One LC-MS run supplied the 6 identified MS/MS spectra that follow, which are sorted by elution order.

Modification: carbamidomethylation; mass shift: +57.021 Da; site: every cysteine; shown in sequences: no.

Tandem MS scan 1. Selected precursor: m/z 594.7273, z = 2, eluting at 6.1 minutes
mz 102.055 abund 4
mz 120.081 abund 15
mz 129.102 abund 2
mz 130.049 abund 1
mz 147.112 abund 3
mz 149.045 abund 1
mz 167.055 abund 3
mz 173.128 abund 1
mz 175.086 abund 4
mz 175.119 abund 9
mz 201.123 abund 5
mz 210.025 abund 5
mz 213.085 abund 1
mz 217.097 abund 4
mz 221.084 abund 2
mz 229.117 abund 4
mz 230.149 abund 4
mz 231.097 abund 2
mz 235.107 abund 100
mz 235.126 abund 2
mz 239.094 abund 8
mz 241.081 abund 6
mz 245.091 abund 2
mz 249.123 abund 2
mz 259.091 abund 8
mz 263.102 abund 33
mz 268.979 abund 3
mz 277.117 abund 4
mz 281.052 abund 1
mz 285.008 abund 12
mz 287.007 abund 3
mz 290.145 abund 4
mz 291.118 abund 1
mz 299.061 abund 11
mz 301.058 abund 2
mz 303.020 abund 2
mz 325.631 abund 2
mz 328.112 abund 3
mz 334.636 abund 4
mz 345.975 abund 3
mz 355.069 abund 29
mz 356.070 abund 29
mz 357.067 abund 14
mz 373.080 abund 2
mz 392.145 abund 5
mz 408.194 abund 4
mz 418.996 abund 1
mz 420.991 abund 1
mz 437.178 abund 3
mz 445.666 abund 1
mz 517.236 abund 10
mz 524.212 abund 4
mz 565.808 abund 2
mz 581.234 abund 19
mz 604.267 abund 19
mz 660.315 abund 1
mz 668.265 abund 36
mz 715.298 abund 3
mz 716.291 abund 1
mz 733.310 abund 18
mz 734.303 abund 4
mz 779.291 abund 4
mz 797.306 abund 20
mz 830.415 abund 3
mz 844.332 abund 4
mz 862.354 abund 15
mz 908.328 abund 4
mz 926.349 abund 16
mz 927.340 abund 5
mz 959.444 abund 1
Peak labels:
235.107	a2
668.265	y6
263.102	b2
797.306	y7
581.234	y5
604.267	y6-CH4SO
733.310	y7-CH4SO
926.349	y8
862.354	y8-CH4SO
120.081	Imm-F
517.236	y5-CH4SO
175.119	y1
259.091	internal EE
241.081	internal EE-H2O
392.145	b3
277.117	internal FE
334.636	y6++
779.291	y7-H2O
524.212	y4
102.055	Imm-E
290.145	y2
437.178	y3
231.097	internal EE-CO
245.091	b2-H2O
249.123	internal FE-CO
325.631	y6-H2O++
291.118	y5++
Best candidate: DFEESGSM[Oxidation]DR (prob. 99%)
Elemental formula: C46H69N13O22S
Precursor error: -0.0 ppm
Matched intensity: 65%
Cleavages seen: 8 of 9
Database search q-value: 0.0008
From protein: V-type proton ATPase subunit B (vatB, Q76NU1)
Observed mass: 1187.440 Da

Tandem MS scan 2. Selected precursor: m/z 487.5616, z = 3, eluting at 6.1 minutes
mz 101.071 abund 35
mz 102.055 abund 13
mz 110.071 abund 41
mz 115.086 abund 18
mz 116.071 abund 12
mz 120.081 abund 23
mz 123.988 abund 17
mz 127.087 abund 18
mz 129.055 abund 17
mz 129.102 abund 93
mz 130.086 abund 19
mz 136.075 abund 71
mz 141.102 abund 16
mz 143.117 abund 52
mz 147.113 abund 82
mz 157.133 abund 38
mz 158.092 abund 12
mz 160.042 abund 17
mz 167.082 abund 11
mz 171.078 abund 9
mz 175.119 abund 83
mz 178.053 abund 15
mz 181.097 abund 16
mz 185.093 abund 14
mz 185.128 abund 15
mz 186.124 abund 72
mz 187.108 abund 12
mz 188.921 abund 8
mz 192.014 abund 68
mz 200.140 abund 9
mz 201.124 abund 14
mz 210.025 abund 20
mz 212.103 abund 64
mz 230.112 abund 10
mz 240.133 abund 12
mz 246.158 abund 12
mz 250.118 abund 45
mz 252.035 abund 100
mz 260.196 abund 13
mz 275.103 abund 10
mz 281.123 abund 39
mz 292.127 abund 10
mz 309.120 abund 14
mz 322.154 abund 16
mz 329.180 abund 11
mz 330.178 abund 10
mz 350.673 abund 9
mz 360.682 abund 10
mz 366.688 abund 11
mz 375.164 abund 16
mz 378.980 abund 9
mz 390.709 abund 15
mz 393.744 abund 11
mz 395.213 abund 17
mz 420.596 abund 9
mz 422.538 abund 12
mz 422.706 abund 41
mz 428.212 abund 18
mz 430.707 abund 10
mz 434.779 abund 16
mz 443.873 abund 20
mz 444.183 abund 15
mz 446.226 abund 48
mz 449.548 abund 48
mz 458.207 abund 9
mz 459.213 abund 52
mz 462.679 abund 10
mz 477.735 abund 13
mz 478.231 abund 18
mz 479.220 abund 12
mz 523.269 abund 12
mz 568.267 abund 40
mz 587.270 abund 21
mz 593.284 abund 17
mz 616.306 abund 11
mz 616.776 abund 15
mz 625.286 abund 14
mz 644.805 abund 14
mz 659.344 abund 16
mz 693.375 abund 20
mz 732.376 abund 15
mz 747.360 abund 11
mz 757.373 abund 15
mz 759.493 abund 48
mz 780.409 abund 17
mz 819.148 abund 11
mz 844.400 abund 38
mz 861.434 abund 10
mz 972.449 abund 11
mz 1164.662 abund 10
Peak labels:
175.119	y1
136.075	Imm-Y
212.103	b3
459.213	y3
449.548	y11+++
110.071	Imm-H
422.706	y7++
568.267	y9++
844.400	y7
101.071	Imm-Q
587.270	y4
693.375	y6-CH4SO
478.231	y8-NH3++
395.213	y3-CH4SO
780.409	y7-CH4SO
322.154	y2
375.164	internal PNY
757.373	y6
390.709	y7-CH4SO++
616.776	y10-NH3++
625.286	y10++
309.120	b4-NH3
477.735	y8-H2O++
158.092	y1-NH3
523.269	y4-CH4SO
230.112	y3++
Best candidate: GGPNYQSGLQHM[Oxidation]R (prob. 99%)
Elemental formula: C60H93N21O20S
Precursor error: +0.2 ppm
Matched intensity: 35%
Cleavages seen: 9 of 12
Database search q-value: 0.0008
From protein: ATP citrate synthase (DDB_G0278341, Q54YA2)
Observed mass: 1459.663 Da

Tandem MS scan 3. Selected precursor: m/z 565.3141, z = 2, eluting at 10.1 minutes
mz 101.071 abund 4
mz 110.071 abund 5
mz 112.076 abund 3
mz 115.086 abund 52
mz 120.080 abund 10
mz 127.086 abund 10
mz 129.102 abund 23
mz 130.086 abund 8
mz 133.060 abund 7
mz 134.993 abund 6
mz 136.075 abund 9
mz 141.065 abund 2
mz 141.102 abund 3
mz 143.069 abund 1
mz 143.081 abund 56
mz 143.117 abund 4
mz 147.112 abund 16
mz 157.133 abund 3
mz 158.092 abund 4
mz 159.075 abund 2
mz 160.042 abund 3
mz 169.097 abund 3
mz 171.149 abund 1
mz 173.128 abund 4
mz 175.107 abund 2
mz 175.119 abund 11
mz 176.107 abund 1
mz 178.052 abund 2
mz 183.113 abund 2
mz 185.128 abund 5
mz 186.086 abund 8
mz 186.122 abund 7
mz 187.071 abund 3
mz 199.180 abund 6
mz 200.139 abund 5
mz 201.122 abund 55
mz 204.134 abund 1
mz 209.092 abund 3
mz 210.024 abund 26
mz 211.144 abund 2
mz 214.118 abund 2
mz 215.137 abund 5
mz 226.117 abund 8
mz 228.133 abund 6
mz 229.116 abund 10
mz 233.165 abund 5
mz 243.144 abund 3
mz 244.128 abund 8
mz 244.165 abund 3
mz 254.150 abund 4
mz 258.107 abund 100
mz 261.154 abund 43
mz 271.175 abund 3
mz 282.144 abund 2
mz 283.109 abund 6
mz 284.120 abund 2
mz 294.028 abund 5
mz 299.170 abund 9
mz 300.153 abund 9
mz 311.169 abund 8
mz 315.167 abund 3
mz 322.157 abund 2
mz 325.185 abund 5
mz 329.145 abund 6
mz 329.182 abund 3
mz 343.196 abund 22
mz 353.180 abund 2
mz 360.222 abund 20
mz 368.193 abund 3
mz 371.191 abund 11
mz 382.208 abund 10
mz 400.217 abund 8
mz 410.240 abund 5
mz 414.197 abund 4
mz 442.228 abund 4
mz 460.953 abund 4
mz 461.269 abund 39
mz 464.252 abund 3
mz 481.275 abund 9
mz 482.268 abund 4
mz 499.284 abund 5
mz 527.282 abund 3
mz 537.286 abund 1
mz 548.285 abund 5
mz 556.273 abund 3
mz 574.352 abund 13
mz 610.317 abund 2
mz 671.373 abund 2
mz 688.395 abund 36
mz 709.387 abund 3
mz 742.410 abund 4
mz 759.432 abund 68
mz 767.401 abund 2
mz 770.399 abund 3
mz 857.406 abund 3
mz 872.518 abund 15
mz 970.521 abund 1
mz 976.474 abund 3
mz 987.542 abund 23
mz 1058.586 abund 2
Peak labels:
258.107	b3
759.432	y7
143.081	b2
201.122	internal TV
115.086	a2
261.154	y2
461.269	y4
688.395	y6
987.542	y9
129.102	y1-H2O
343.196	y3-NH3
360.222	y3
147.112	y1
872.518	y8
574.352	y5
371.191	b4
229.116	internal DI
300.153	internal ADI
299.170	internal IAN
130.086	y1-NH3
186.086	internal AN
400.217	internal ANIT
311.169	internal NIT-H2O
244.128	y2-NH3
186.122	internal VN-CO
228.133	internal NI
215.137	internal IT
185.128	internal IA
200.139	internal NI-CO
742.410	y7-NH3
414.197	internal DIAN
158.092	internal AN-CO
173.128	internal TV-CO
442.228	b5
329.182	internal NIT
315.167	internal TVN
157.133	internal IA-CO
243.144	y2-H2O
770.399	b8
556.273	b6
187.071	internal AD
159.075	internal AD-CO
353.180	b4-H2O
214.118	internal VN
671.373	y6-NH3
183.113	internal TV-H2O
1058.586	y10
970.521	y9-NH3
Best candidate: AADIANITVNK (prob. 99%)
Elemental formula: C48H84N14O17
Precursor error: -0.2 ppm
Matched intensity: 76%
Cleavages seen: 10 of 10
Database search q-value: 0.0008
From protein: Serine hydroxymethyltransferase 1 (shmt1, Q54Z26)
Observed mass: 1128.614 Da

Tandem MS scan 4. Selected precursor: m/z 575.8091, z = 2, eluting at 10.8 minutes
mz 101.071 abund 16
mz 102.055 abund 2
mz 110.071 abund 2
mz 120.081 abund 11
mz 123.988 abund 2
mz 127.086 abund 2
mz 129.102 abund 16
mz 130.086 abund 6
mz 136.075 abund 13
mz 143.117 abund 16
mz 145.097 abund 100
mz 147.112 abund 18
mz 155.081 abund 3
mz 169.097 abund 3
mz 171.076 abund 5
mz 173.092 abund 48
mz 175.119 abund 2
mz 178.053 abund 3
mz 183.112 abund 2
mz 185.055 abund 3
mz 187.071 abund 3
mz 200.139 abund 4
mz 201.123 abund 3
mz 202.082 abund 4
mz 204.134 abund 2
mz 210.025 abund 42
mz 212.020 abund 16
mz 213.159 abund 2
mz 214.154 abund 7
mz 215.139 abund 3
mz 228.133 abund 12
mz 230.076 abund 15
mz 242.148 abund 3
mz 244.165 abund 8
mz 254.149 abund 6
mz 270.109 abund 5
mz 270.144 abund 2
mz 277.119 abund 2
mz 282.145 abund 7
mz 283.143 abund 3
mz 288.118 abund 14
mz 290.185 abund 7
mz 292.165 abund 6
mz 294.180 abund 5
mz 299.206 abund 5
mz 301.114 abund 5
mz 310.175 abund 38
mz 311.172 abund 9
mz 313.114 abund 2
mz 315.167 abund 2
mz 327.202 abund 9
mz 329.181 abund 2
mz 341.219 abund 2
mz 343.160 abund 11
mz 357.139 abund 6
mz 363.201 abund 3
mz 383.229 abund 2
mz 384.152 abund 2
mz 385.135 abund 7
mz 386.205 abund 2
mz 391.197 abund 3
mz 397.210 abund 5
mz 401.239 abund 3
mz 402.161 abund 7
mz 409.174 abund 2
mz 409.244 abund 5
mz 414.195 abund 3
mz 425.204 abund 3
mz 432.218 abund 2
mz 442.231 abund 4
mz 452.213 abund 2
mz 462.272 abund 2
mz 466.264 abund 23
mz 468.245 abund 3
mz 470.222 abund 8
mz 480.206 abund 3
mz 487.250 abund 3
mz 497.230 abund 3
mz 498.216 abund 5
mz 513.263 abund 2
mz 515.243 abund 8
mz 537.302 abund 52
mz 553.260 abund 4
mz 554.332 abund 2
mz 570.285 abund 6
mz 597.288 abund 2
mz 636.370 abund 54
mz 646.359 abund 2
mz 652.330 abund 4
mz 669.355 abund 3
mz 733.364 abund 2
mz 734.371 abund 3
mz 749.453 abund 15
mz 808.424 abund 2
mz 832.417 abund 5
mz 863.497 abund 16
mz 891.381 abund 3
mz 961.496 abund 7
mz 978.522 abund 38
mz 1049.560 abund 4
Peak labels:
145.097	a2
636.370	y6
537.302	y5
173.092	b2
310.175	y2
978.522	y9
466.264	y4
147.112	y1
129.102	y1-H2O
863.497	y8
749.453	y7
230.076	internal DN
288.118	b3
136.075	Imm-Y
228.133	internal NL
343.160	internal DNL
327.202	internal NLV
515.243	b5
385.135	b4-NH3
402.161	b4
961.496	y9-NH3
130.086	y1-NH3
292.165	y2-H2O
498.216	b5-NH3
409.244	y3
301.114	internal ADN
270.109	b3-H2O
442.231	internal DNLV
202.082	internal DN-CO
1049.560	y10
200.139	internal NL-CO
487.250	a5
414.195	internal ADNL
187.071	internal AD
497.230	b5-H2O
155.081	b2-H2O
391.197	internal AGVY
384.152	b4-H2O
597.288	b6-NH3
341.219	internal LVAG
213.159	internal LV
Best candidate: TADNLVAGVYK (prob. 99%)
Elemental formula: C51H83N13O17
Precursor error: +0.6 ppm
Matched intensity: 67%
Cleavages seen: 10 of 10
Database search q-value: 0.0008
From protein: Delta-1-pyrroline-5-carboxylate dehydrogenase, mitochondrial (DDB_G0283293, Q54RA2)
Observed mass: 1149.604 Da

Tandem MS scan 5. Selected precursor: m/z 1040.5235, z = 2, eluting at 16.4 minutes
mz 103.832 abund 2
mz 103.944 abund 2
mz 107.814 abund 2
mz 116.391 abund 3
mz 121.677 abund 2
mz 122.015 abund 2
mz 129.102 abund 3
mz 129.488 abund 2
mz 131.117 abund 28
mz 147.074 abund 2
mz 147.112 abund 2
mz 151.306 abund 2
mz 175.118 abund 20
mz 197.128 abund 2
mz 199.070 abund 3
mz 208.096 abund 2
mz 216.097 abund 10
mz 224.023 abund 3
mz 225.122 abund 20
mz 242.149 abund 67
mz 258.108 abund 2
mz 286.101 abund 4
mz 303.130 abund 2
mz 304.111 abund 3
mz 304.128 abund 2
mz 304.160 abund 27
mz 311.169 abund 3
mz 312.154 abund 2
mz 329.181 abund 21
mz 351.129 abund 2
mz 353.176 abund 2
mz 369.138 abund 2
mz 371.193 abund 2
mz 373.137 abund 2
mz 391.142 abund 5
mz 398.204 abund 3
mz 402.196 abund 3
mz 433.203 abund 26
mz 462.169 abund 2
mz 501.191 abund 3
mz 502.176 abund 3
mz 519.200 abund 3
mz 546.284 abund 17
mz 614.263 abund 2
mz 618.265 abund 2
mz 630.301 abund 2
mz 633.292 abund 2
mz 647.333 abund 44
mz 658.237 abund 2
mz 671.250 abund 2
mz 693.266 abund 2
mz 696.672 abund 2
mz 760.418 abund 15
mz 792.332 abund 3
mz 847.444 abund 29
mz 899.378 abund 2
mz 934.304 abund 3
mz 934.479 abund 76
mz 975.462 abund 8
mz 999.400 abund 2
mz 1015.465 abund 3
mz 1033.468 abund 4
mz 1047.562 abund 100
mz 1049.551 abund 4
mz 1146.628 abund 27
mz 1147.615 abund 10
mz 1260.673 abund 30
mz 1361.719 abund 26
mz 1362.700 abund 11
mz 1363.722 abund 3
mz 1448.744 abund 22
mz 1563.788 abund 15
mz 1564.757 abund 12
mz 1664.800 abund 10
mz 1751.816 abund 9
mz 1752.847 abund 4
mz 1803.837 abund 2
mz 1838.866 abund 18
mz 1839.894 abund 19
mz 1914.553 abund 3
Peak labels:
1047.562	y9
934.479	y8
242.149	b2
647.333	y5
1260.673	y11
847.444	y7
304.160	y2
1146.628	y10
1361.719	y12
433.203	y3
1448.744	y13
329.181	b3
175.118	y1
225.122	b2-NH3
546.284	y4
760.418	y6
1563.788	y14
216.097	internal QS
975.462	y18-NH3++
391.142	internal SSTD
1033.468	b10
286.101	internal STD-H2O
304.111	internal STD
311.169	b3-H2O
398.204	b4-H2O
1015.465	b10-H2O
402.196	internal STNV
312.154	b3-NH3
303.130	internal QSS
630.301	y5-NH3
Best candidate: IQSSTDSTNVLSSITLEER (prob. 99%)
Elemental formula: C85H146N24O36
Precursor error: -0.3 ppm
Matched intensity: 75%
Cleavages seen: 16 of 18
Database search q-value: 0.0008
From protein: Bifunctional purine biosynthesis protein purH (purH, Q86L14)
Observed mass: 2079.032 Da

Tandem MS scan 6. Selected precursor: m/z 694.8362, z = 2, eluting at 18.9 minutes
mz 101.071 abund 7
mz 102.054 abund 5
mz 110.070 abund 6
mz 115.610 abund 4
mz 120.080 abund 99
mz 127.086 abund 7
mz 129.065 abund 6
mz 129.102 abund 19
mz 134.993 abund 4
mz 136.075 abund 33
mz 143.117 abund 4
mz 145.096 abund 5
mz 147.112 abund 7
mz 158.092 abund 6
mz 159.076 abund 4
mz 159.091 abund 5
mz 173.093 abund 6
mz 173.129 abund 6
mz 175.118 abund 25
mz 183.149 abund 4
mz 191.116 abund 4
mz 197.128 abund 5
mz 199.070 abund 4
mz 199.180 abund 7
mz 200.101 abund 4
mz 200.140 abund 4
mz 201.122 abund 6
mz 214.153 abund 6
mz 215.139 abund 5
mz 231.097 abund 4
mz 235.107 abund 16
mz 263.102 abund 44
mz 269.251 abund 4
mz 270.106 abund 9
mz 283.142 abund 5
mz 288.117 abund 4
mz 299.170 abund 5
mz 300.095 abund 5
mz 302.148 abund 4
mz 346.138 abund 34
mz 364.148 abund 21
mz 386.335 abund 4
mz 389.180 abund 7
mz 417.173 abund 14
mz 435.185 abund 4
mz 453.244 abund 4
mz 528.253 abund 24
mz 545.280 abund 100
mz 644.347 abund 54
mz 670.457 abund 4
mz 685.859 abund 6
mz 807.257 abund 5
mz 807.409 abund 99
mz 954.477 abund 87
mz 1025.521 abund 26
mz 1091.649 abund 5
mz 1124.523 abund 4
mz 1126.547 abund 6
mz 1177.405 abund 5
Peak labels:
545.280	y4
120.080	Imm-F
807.409	y6
954.477	y7
644.347	y5
263.102	b2
346.138	b3-H2O
136.075	Imm-Y
1025.521	y8
175.118	y1
528.253	y4-NH3
364.148	b3
235.107	a2
417.173	b4-H2O
270.106	internal DTA-H2O
158.092	y1-NH3
173.093	internal TA
145.096	internal TA-CO
159.091	Imm-W
197.128	internal VP
288.117	internal DTA
435.185	b4
Best candidate: FDTAFYVPSWR (prob. 99%)
Elemental formula: C68H89N15O17
Precursor error: +1.3 ppm
Matched intensity: 78%
Cleavages seen: 7 of 10
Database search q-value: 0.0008
From protein: Probable acid phosphatase DDB_G0284755 (DDB_G0284755, Q54P71)
Observed mass: 1387.658 Da

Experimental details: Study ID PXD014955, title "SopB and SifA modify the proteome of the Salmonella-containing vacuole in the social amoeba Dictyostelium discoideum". The study's record names Dictyostelium discoideum and Salmonella enterica subsp. enterica serovar Typhimurium str. 14028S. Experimental condition: fraction: gel slice 5. Enzymatic digestion was performed using trypsin. MS/MS on Q Exactive, fragmentation by HCD.